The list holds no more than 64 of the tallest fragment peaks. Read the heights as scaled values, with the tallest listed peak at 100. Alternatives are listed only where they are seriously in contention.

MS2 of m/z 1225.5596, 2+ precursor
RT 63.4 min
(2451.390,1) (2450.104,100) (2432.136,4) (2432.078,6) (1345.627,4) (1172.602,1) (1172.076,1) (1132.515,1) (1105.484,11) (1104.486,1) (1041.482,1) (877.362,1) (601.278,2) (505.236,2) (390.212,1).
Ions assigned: 390.21 y4; 505.24 y5; 601.28 b6; 877.36 b8; 1104.49 b10; 1105.48 y10; 1132.52 y20 2+; 1345.63 b12; 2450.10 precursor
Leading candidate: GEALTEEM(+15.99)NIQLPENM(+15.99)IDGSAR
Confidence: 0.90
Mods: oxidation on M8 and oxidation on M16
Measured neutral mass: 2449.105 Da
Order not shown by the fragments: G1-E2, A3-E6, E7-M8, N9-I10, Q11-L12, P13-I17, G19-R22

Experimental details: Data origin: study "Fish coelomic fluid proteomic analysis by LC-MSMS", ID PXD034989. The study characterises the proteome of rainbow trout coelomic fluid and looks for proteins that explain why salmonid eggs stay viable after ovulation. Coelomic fluid from three salmonid species was compared with ovarian fluid from non-salmonid fishes. Rainbow trout coelomic fluid was also fractionated by gel filtration and anion exchange, and the fractions that preserved egg viability were analysed. The protein sample was treated with trypsin for digestion. Instrument for these spectra: timsTOF Pro.